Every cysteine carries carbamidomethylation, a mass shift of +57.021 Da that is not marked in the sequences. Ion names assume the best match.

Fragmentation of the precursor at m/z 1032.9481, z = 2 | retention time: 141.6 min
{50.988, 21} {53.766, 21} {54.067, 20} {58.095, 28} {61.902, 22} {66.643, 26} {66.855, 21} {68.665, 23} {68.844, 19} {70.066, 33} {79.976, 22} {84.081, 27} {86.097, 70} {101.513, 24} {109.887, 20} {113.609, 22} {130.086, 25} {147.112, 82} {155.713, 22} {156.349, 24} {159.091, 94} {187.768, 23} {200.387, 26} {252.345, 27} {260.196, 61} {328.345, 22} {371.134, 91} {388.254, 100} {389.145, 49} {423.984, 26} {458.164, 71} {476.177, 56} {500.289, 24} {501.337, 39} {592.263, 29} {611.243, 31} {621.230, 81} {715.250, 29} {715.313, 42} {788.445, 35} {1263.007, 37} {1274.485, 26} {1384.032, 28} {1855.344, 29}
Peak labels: 147.112 -> y1 +K, 260.196 -> y2 +L, 388.254 -> y3 +Q, 501.337 -> y4 +L, 130.086 -> y1-NH3, 70.066 -> imm P, 84.081 -> imm K-NH3, 86.097 -> imm L/I
Peptide call: DDSKDEGPEMSEEDLQLK
Estimated confidence: tentative
Next best: nothing close
Precursor neutral mass: 2063.882 Da

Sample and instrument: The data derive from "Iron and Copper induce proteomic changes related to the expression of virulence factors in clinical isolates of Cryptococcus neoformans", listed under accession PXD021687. Sample source (organism): Cryptococcus neoformans VNI. Sample conditions: strain: clinical isolate 2807 (VNI); material: cytoplasmic protein extract of yeast cells; medium: minimal medium. Cleavage enzyme: trypsin. Acquisition instrument: Q Exactive HF.